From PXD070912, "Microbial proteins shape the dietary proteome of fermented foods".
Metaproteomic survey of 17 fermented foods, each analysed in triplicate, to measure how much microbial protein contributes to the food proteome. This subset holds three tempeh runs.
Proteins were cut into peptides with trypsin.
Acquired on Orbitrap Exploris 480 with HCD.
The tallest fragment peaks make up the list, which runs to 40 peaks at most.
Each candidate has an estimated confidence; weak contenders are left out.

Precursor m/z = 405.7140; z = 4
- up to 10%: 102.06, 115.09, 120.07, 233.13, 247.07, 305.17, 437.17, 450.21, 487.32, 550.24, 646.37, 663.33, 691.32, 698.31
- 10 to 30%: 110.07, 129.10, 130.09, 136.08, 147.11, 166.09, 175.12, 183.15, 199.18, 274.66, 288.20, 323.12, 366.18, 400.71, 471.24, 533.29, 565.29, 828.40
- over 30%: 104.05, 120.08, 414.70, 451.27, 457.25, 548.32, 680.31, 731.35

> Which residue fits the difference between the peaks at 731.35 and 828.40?
The difference is 97.05, which corresponds to proline (P), residue mass 97.05.

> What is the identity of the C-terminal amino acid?
R, that is, arginine.

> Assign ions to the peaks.
175.12: y(1) +R, 288.20: y(2) +L, 451.27: y(3) +Y, 548.32: y(4) +P, 274.66: y(4)++, 731.35: b(6), 366.18: b(6)++, 828.40: b(7) +P, 414.70: b(7)++, 471.24: b(8)++ +I, 199.18: a(2), 104.05: imm M, 110.07: imm H, 136.08: imm Y

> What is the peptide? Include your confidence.
LLDHHDPIMPYLR - near certain

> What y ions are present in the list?
y1, y2, y3 and y4.